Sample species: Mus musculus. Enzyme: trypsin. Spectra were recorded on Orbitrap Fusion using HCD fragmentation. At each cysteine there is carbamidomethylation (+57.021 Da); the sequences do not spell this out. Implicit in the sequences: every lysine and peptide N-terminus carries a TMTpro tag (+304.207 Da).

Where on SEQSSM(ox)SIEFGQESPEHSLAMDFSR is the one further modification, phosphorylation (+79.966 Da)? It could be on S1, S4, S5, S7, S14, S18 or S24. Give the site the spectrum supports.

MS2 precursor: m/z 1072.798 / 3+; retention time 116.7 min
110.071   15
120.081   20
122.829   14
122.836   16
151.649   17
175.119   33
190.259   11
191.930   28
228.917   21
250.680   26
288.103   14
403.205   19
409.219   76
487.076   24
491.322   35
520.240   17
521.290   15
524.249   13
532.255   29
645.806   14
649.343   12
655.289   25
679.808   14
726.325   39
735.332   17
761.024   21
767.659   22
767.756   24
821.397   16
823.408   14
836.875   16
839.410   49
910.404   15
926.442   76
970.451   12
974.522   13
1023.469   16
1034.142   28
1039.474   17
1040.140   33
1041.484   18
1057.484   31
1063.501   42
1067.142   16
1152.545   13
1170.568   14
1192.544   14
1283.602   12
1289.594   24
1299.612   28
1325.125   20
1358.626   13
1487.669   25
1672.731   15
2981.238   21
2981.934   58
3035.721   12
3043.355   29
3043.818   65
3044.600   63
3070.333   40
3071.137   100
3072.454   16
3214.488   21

So it is S14: SEQSSM(ox)SIEFGQES(ph)PEHSLAMDFSR. Placement on S14 fits y9 2+ at 532.255, y8 at 926.442 and y9 at 1063.501; placement on S18 does not. A fit to b7 at 1057.484, b8 at 1170.568 and b9 at 1299.612 is obtained with S14 and not with S7. Looking at b7 at 1057.484, b8 at 1170.568 and b9 at 1299.612, the match is with S14, not with S5.

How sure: near certain, 99%
Annotated peaks:
926.442  y8
409.219  y3
839.410  y7
1063.501  y9
726.325  y6
175.119  y1
1040.140  precursor-H3PO4 3+
1057.484  b7
532.255  y9 2+
1299.612  b9
655.289  y5
1487.669  y13-H3PO4
1289.594  y11
120.081  imm F
403.205  SLAM internal
1039.474  b7-H2O
821.397  y7-H2O
836.875  y15-H3PO4 2+
521.290  b2
1672.731  y15-H3PO4
910.404  y16-H3PO4 2+
110.071  imm H
679.808  y12-H3PO4 2+
1192.544  y10
1170.568  b8
823.408  b5
1358.626  y12-H3PO4
524.249  y4
1152.545  b8-H2O
649.343  b3
970.451  b6